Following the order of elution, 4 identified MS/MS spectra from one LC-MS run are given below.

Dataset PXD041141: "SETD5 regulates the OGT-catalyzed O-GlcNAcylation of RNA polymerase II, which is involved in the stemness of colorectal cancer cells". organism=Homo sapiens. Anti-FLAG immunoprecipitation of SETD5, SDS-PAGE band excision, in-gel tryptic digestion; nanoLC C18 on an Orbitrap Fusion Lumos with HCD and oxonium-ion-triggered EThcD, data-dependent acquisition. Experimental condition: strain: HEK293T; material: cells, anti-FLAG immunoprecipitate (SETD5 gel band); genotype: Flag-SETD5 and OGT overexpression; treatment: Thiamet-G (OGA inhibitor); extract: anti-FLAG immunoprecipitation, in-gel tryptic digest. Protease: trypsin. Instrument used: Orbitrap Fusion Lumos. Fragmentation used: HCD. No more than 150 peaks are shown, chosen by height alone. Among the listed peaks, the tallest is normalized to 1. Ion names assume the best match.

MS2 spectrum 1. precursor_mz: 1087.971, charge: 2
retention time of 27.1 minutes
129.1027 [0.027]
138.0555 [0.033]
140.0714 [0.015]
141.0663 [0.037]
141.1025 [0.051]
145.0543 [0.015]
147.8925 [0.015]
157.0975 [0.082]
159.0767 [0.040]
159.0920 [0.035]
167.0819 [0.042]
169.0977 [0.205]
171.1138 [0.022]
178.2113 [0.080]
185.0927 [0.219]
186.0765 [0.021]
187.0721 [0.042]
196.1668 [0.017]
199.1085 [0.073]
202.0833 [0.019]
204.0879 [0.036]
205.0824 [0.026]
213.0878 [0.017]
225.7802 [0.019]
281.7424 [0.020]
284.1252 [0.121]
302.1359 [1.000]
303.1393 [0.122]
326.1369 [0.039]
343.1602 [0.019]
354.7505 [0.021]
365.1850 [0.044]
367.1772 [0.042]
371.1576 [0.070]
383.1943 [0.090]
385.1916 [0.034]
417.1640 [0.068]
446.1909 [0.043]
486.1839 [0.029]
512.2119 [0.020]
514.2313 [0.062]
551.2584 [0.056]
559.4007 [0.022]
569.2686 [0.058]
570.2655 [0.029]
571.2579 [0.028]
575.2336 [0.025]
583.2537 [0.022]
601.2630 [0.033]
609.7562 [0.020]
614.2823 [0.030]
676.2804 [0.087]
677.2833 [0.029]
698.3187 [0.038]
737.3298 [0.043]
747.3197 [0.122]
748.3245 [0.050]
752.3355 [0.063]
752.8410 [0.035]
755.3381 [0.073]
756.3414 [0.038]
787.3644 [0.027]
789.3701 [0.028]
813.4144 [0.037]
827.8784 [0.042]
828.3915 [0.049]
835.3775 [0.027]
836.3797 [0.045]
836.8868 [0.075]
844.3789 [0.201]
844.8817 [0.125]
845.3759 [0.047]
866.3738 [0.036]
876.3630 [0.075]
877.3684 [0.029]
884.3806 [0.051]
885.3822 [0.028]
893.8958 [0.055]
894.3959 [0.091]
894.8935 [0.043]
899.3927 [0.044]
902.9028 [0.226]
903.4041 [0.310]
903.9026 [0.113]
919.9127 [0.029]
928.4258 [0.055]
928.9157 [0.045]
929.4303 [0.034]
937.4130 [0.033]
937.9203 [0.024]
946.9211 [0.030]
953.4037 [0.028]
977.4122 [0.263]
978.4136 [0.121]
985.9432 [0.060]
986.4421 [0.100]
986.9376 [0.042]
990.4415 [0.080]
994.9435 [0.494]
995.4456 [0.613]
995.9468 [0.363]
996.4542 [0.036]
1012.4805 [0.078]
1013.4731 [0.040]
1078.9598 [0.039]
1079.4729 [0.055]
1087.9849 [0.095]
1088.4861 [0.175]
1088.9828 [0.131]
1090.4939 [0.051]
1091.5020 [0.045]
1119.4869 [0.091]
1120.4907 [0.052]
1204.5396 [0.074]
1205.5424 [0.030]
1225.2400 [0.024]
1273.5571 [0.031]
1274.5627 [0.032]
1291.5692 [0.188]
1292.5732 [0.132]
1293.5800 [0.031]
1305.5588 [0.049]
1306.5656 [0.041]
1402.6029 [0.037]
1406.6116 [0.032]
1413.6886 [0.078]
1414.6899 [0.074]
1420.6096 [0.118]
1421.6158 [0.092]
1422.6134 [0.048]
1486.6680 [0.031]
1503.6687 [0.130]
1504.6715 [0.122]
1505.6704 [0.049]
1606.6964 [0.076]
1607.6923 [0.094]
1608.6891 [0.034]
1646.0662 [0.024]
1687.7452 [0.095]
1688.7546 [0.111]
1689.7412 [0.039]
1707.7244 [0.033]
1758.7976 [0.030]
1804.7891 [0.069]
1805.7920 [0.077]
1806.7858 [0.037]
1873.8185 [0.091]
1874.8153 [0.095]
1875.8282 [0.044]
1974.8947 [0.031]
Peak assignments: y2 +AD = 205.0824 | y3 +P = 302.1359 | y4 +D = 417.1640 | y7 +KDS = 747.3197 | y8 +E = 876.3630 | y9 +T = 977.4122 | y10 +I = 1090.4939 | y11 +N = 1204.5396 | y12 +S = 1291.5692 | y13 +E = 1420.6096 | y14 +W = 1606.6964 | y15 +T = 1707.7244 | y16 +P = 1804.7891 | y16++ = 902.9028 | y18++ +PS = 994.9435 | b2 +GE = 187.0721 | b3 +P = 284.1252 | b4 +S = 371.1576 | b7 +PTW = 755.3381 | b8 +E = 884.3806 | b15++ = 836.3797 | b16 +S = 1758.7976 | b17 +D = 1873.8185 | b17++ = 937.4130 | b18++ +P = 985.9432 | y5-H2O = 486.1839 | y12-H2O = 1273.5571 | y13-H2O = 1402.6029 | y16-H2O++ = 893.8958 | y16-NH3++ = 894.3959 | b7-H2O = 737.3298 | b8-H2O = 866.3738 | b9-H2O = 953.4037 | a2 = 159.0767 | a4 = 343.1602 | precursor-H2O++ = 1078.9598 | internal PA-CO = 141.1025 | internal PS-CO = 157.0975 | internal PS-H2O = 167.0819 | internal PA = 169.0977 | internal PT-CO = 171.1138 | internal PS = 185.0927 | internal PT = 199.1085 | internal SN = 202.0833 | internal DP = 213.0878 | internal PTW-H2O = 367.1772 | internal PSPT = 383.1943 | internal PTW = 385.1916 | internal KDSD = 446.1909 | internal PTWE = 514.2313 | internal PTWES = 601.2630 | internal PSPTWE = 698.3187 | Imm-W = 159.0920 | y3 iso1 = 303.1393 | y7 iso1 = 748.3245 | b7 iso1 = 756.3414 | b15++ iso1 = 836.8868 | y8 iso1 = 877.3684 | b8 iso1 = 885.3822 | y16-NH3++ iso1 = 894.8935 | y16++ iso1 = 903.4041 | y16++ iso2 = 903.9026 | b17++ iso1 = 937.9203 | y9 iso1 = 978.4136 | b18++ iso1 = 986.4421 | b18++ iso2 = 986.9376 | y18++ iso1 = 995.4456 | y18++ iso2 = 995.9468 | y18++ iso3 = 996.4542 | y10 iso1 = 1091.5020 | y11 iso1 = 1205.5424 | y12-H2O iso1 = 1274.5627 | y12 iso1 = 1292.5732 | y12 iso2 = 1293.5800 | y13 iso1 = 1421.6158 | y13 iso2 = 1422.6134 | y14 iso1 = 1607.6923 | y14 iso2 = 1608.6891 | y16 iso1 = 1805.7920 | y16 iso2 = 1806.7858 | b17 iso1 = 1874.8153 | b17 iso2 = 1875.8282
Suggested sequence: GEPSPTWESNITEKDSDPAD
Assignment confidence: 99%
Modified residues: none; Chemical formula: C91H135N23O39; Bonds covered: 16 of 19; Stretches of unproven order: G1-E2, K14-D15, A19-D20

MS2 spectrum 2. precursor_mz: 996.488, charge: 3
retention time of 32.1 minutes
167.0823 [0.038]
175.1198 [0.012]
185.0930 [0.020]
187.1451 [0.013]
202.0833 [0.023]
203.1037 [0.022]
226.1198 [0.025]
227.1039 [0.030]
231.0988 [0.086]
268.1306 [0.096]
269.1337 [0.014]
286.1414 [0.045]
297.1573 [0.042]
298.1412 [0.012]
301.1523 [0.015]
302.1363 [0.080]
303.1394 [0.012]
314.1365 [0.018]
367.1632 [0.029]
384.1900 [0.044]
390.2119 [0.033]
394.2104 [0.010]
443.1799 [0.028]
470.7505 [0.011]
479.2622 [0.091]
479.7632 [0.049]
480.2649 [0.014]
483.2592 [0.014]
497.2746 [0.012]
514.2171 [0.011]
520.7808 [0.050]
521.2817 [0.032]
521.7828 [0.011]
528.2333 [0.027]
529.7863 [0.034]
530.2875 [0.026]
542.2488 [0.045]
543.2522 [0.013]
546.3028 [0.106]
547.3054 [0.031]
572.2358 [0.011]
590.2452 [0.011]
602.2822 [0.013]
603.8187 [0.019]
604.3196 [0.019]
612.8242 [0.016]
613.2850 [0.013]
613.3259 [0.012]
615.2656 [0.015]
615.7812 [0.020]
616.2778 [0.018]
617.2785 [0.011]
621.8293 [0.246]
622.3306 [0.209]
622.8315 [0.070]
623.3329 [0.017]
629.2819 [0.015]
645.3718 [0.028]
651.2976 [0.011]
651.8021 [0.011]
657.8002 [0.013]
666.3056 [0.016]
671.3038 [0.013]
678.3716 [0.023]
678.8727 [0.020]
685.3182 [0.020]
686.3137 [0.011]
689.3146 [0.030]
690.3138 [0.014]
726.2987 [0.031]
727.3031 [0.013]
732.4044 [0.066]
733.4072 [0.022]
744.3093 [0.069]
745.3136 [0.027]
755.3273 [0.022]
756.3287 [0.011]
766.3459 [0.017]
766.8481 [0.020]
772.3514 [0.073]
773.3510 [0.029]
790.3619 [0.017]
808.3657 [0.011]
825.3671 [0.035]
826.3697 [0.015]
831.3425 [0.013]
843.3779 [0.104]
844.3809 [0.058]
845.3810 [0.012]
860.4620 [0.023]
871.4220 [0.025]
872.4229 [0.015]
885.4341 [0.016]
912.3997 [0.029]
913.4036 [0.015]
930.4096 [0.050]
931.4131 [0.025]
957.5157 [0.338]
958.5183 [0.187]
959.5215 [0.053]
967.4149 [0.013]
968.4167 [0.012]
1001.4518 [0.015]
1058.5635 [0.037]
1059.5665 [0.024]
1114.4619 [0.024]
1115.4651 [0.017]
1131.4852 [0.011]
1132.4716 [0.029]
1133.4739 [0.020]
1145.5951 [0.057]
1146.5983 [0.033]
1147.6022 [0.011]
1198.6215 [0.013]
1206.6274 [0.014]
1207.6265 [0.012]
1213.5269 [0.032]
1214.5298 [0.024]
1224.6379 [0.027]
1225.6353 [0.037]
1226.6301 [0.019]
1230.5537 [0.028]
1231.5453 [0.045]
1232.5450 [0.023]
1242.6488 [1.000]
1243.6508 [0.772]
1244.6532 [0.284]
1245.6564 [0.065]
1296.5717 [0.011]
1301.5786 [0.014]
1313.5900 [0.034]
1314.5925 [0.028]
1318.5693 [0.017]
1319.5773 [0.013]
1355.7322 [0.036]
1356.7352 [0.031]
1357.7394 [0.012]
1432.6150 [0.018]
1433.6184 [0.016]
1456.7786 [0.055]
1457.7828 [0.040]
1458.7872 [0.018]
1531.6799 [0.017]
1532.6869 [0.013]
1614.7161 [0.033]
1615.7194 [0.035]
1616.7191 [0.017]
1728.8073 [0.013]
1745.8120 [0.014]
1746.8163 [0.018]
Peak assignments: y1 +R = 175.1198 | y3 +NT = 390.2119 | y5 +GV = 546.3028 | y6 +V = 645.3718 | y7 +S = 732.4044 | y8 +Q = 860.4620 | y9 +P = 957.5157 | y9++ = 479.2622 | y10 +T = 1058.5635 | y10++ = 529.7863 | y11 +S = 1145.5951 | y12 +P = 1242.6488 | y12++ = 621.8293 | y13 +I = 1355.7322 | y13++ = 678.3716 | y14 +T = 1456.7786 | b2 +TE = 231.0988 | b3 +A = 302.1363 | b5 +PE = 528.2333 | b6 +S = 615.2656 | b7 +E = 744.3093 | b8 +V = 843.3779 | b9 +S = 930.4096 | b11 +N(deam)S = 1132.4716 | b12 +V = 1231.5453 | b13 +S = 1318.5693 | b14 +N = 1432.6150 | b15 +V = 1531.6799 | b17 +TI = 1745.8120 | y9-NH3++ = 470.7505 | y10-H2O++ = 520.7808 | y12-H2O = 1224.6379 | y12-H2O++ = 612.8242 | b7-H2O = 726.2987 | b8-H2O = 825.3671 | b9-H2O = 912.3997 | b11-H2O = 1114.4619 | b12-H2O = 1213.5269 | b16-H2O = 1614.7161 | a2 = 203.1037 | internal PS-H2O = 167.0823 | internal PS = 185.0930 | internal SN = 202.0833 | internal PQ = 226.1198 | internal PE = 227.1039 | internal PST-H2O = 268.1306 | internal PST = 286.1414 | internal EAP = 298.1412 | internal VSN = 301.1523 | internal PES = 314.1365 | internal PESE = 443.1799 | internal PESEV = 542.2488 | internal PESEVS = 629.2819 | internal PST-H2O iso1 = 269.1337 | b3 iso1 = 303.1394 | y9++ iso1 = 479.7632 | y9++ iso2 = 480.2649 | y10-H2O++ iso1 = 521.2817 | y10-H2O++ iso2 = 521.7828 | y10++ iso1 = 530.2875 | internal PESEV iso1 = 543.2522 | y5 iso1 = 547.3054 | y12-H2O++ iso1 = 613.3259 | y12++ iso1 = 622.3306 | y12++ iso2 = 622.8315 | y12++ iso3 = 623.3329 | y13++ iso1 = 678.8727 | b7-H2O iso1 = 727.3031 | y7 iso1 = 733.4072 | b7 iso1 = 745.3136 | b8-H2O iso1 = 826.3697 | b8 iso1 = 844.3809 | b8 iso2 = 845.3810 | b9-H2O iso1 = 913.4036 | b9 iso1 = 931.4131 | y9 iso1 = 958.5183 | y9 iso2 = 959.5215 | y10 iso1 = 1059.5665 | b11-H2O iso1 = 1115.4651 | b11 iso1 = 1133.4739 | y11 iso1 = 1146.5983 | y11 iso2 = 1147.6022 | b12-H2O iso1 = 1214.5298 | y12-H2O iso1 = 1225.6353 | y12-H2O iso2 = 1226.6301 | b12 iso1 = 1232.5450 | y12 iso1 = 1243.6508 | y12 iso2 = 1244.6532 | y12 iso3 = 1245.6564 | b13 iso1 = 1319.5773 | y13 iso1 = 1356.7352 | y13 iso2 = 1357.7394 | b14 iso1 = 1433.6184 | y14 iso1 = 1457.7828 | y14 iso2 = 1458.7872 | b15 iso1 = 1532.6869 | b16-H2O iso1 = 1615.7194 | b16-H2O iso2 = 1616.7191 | b17 iso1 = 1746.8163
Suggested sequence: TEAPESEVSN(deam)SVSNVTIPSTPQSVGVNTR
Assignment confidence: 85%
Not ruled out: TEAPESEVSNSVSN(deam)VTIPSTPQSVGVNTR (confidence 5%)
Modified residues: deamidation on N10; Chemical formula: C123H203N35O51; Bonds covered: 23 of 28; Stretches of unproven order: T1-E2, P4-E5, N10-S11, G25-V26, N27-T28

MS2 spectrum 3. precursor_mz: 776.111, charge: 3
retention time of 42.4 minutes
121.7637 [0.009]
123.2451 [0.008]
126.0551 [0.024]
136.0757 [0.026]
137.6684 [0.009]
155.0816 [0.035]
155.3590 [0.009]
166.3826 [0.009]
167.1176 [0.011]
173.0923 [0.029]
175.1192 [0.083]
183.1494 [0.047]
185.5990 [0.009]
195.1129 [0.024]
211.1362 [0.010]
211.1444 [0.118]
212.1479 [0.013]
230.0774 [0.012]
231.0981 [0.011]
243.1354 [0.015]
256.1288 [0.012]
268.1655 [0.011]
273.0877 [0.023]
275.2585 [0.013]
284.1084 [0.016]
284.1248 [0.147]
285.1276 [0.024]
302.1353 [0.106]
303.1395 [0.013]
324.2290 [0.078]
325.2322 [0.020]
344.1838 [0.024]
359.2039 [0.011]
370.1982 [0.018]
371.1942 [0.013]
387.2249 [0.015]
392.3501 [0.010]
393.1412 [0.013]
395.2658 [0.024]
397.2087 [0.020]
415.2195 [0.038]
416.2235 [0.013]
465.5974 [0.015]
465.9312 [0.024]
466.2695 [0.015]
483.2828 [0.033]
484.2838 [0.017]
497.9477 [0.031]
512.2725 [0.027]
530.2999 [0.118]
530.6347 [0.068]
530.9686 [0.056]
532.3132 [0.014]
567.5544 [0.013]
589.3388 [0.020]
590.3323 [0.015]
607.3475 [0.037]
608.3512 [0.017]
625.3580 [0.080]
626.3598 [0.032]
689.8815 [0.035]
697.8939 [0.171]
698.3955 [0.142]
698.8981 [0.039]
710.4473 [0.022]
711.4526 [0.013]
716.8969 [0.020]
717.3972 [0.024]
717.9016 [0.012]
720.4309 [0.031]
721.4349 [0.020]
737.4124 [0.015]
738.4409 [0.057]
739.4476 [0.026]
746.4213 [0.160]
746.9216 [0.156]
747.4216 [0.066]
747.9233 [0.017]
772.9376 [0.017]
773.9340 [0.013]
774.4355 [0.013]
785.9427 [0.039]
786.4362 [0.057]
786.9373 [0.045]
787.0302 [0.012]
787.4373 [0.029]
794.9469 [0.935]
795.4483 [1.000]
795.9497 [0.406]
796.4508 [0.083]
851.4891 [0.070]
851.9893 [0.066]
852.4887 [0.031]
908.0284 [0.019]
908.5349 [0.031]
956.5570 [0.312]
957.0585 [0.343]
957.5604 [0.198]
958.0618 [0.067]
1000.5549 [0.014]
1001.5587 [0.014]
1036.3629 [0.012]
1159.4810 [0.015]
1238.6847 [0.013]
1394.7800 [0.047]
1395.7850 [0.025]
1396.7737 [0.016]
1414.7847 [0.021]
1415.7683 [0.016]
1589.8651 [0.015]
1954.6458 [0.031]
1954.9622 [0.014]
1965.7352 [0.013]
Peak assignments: y1 +R = 175.1192 | y9 = 1000.5549 | y13 = 1394.7800 | y13++ = 697.8939 | y14++ +P = 746.4213 | y15++ +P = 794.9469 | y16++ +L = 851.4891 | y17++ +L = 908.0284 | y18++ +P = 956.5570 | b2 +AT = 173.0923 | b3 +E = 302.1353 | b4 +L = 415.2195 | b5 +P = 512.2725 | b6 +L = 625.3580 | b7 +L = 738.4409 | y14-H2O++ = 737.4124 | y15-H2O++ = 785.9427 | y15-NH3++ = 786.4362 | b2-H2O = 155.0816 | b3-H2O = 284.1248 | b4-H2O = 397.2087 | b6-H2O = 607.3475 | b7-H2O = 720.4309 | a4 = 387.2249 | a7 = 710.4473 | internal PP-CO = 167.1176 | internal LP-CO = 183.1494 | internal PP = 195.1129 | internal LP = 211.1444 | internal TE = 231.0981 | internal EL = 243.1354 | internal LPL = 324.2290 | internal TEL = 344.1838 | internal IGAE = 371.1942 | internal PPPPSL = 589.3388 | internal LP iso1 = 212.1479 | b3-H2O iso1 = 285.1276 | b3 iso1 = 303.1395 | internal LPL iso1 = 325.2322 | b4 iso1 = 416.2235 | b6-H2O iso1 = 608.3512 | b6 iso1 = 626.3598 | y13++ iso1 = 698.3955 | y13++ iso2 = 698.8981 | a7 iso1 = 711.4526 | b7-H2O iso1 = 721.4349 | b7 iso1 = 739.4476 | y14++ iso1 = 746.9216 | y14++ iso2 = 747.4216 | y14++ iso3 = 747.9233 | y15-NH3++ iso1 = 786.9373 | y15-NH3++ iso2 = 787.4373 | y15++ iso1 = 795.4483 | y15++ iso2 = 795.9497 | y15++ iso3 = 796.4508 | y16++ iso1 = 851.9893 | y16++ iso2 = 852.4887 | y17++ iso1 = 908.5349 | y18++ iso1 = 957.0585 | y18++ iso2 = 957.5604 | y18++ iso3 = 958.0618 | y9 iso1 = 1001.5587 | y13 iso1 = 1395.7850
Suggested sequence: ATELPLLPPPPSLPTIGAETRR
Assignment confidence: 90%
Modified residues: none; Chemical formula: C105H176N28O31; Bonds covered: 10 of 21; Stretches of unproven order: A1-T2, P10-L13, P14-R21

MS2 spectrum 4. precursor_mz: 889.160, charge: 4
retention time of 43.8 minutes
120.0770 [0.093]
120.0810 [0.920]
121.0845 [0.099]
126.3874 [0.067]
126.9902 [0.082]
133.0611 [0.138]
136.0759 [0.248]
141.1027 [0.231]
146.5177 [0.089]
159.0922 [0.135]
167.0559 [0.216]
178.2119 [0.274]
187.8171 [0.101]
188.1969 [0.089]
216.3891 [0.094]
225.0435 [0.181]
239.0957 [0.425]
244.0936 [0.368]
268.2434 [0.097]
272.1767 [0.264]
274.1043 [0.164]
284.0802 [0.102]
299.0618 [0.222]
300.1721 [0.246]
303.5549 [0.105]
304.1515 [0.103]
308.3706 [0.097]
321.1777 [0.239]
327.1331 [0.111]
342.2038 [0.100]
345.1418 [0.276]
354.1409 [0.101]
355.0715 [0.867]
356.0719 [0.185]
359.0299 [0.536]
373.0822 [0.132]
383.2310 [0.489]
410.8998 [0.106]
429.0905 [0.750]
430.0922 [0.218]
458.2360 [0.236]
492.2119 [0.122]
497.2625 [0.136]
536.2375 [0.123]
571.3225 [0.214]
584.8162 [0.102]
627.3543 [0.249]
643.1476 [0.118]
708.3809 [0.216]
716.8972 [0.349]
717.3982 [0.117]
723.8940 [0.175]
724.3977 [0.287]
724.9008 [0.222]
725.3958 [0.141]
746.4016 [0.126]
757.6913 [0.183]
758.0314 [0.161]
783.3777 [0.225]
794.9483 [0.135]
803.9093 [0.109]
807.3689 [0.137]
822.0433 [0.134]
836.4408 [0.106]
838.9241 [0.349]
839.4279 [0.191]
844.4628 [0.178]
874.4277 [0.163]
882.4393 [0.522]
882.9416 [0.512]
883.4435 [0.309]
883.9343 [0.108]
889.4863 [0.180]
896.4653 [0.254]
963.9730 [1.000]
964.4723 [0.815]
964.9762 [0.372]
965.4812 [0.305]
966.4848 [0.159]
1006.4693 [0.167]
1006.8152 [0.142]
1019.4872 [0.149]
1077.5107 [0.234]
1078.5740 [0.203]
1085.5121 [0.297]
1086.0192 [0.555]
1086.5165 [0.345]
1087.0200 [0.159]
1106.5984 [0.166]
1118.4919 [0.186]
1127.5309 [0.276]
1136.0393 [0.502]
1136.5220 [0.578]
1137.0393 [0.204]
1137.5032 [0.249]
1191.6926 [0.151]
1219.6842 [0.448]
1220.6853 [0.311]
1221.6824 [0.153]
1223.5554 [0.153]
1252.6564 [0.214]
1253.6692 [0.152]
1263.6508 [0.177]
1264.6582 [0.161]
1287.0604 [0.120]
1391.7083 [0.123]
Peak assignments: y3 +SSK = 321.1777 | y4 +H = 458.2360 | y5 +L = 571.3225 | y6 +H = 708.3809 | y7 +Q = 836.4408 | y9 +LE = 1078.5740 | y11 +NA = 1263.6508 | y12 +Q = 1391.7083 | y15++ +ADV = 838.9241 | y16++ +S = 882.4393 | y17++ +Y = 963.9730 | y19++ +N(deam)Q = 1085.5121 | y20++ +T = 1136.0393 | y20+++ = 757.6913 | b2 +LW = 300.1721 | b6 = 807.3689 | b29+++ = 1136.5220 | y3-NH3 = 304.1515 | y18-NH3++ = 1019.4872 | y20-NH3++ = 1127.5309 | b9-H2O = 1118.4919 | a2 = 272.1767 | internal SAD = 274.1043 | internal TDQ-H2O = 327.1331 | internal TDQ = 345.1418 | internal FTN(deam)Q = 492.2119 | Imm-F = 120.0810 | Imm-Y = 136.0759 | Imm-W = 159.0922 | Imm-F iso1 = 121.0845 | y20+++ iso1 = 758.0314 | y15++ iso1 = 839.4279 | y16++ iso1 = 882.9416 | y16++ iso2 = 883.4435 | y17++ iso1 = 964.4723 | y17++ iso2 = 964.9762 | y17++ iso3 = 965.4812 | y19++ iso1 = 1086.0192 | y19++ iso2 = 1086.5165 | y19++ iso3 = 1087.0200 | y11 iso1 = 1264.6582
Suggested sequence: LWTDQYEEAFTN(deam)QYSADVQNALEQHLHSSK
Assignment confidence: 95%
Modified residues: deamidation on N12; Chemical formula: C156H225N41O55; Bonds covered: 16 of 29; Stretches of unproven order: L1-W2, T3-Y6, E7-F10, N12-Q13, A16-V18, N20-A21, L22-E23